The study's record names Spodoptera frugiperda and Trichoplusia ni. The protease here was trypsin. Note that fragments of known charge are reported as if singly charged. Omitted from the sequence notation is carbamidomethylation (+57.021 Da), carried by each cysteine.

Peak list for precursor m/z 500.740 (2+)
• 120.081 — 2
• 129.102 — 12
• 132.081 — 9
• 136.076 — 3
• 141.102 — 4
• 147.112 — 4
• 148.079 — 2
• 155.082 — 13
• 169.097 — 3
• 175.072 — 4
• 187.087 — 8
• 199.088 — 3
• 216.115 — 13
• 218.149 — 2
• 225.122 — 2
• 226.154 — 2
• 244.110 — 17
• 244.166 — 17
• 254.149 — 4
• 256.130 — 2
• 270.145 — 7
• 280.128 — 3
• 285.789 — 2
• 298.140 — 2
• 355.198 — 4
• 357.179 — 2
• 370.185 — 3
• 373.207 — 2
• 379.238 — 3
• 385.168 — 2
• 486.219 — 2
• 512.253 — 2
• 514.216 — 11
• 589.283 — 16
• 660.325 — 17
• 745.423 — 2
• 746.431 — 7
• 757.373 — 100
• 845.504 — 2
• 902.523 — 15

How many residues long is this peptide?
9 residues long.

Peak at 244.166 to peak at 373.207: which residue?
gap=129.041; residue=glutamate (E); residue mass=129.043

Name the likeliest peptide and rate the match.
  GWPASEEPK (99%)

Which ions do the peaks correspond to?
{"y1-H2O": 129.10, "PA-CO internal": 141.10, "y1": 147.11, "PA internal": 169.10, "a2": 216.12, "y2-H2O": 226.15, "b2": 244.11, "y2": 244.17, "PAS internal": 256.13, "y3-H2O": 355.20, "y7-H2O 2+": 370.19, "y3": 373.21, "PASEE internal": 514.22, "y5": 589.28, "y6": 660.33, "y7": 757.37}

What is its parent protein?
Clathrin interactor 1 (LOC113495091, A0A7E5VMT3, Trichoplusia ni), residues 187 to 195.

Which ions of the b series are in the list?
b2.

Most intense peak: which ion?
The peak at m/z 757.373 is assigned to y7, which represents the last 7 residues (PASEEPK), charge 1+.

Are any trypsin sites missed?
No missed cleavages.